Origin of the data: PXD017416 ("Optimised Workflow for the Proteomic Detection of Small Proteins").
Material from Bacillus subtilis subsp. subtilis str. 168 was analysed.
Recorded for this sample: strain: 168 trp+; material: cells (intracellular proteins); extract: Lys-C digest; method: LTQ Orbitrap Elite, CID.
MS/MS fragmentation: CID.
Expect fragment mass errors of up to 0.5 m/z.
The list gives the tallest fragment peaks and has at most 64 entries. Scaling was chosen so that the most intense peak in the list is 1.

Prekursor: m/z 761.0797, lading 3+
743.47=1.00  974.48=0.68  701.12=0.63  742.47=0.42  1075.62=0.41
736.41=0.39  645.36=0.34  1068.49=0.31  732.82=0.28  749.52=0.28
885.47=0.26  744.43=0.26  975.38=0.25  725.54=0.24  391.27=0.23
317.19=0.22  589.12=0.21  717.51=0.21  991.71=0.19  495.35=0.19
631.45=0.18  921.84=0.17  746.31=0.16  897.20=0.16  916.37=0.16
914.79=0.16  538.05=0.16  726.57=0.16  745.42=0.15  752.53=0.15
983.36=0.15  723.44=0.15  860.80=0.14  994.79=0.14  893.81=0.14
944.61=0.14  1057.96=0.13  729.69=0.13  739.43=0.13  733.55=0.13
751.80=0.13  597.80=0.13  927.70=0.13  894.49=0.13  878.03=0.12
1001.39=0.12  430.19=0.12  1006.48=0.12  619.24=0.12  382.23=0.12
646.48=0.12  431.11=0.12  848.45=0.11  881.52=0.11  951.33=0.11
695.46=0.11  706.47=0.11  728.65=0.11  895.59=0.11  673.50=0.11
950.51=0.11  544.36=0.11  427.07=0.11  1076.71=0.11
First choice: (+26.02)-LLEIPSDVTVTLNDNNTVAVK - 0.85
Modifications: an acetaldehyde adduct on the N-terminus | Share of listed intensity explained: 26% | Bonds covered: 7 of 20 | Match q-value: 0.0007 | Species: Bacillus subtilis
Peaks accounted for:
- y9, 974.48
- b10-H2O, 1075.62
- b12-H2O++, 645.36
- b20++, 1068.49
- y9 isotope, 975.38
- y3, 317.19
- b4, 495.35
- y6, 631.45
- b18++, 983.36
- b11++, 597.80
- b3, 382.23
- y18++, 950.51
- y10++, 544.36
- b10-H2O isotope, 1076.71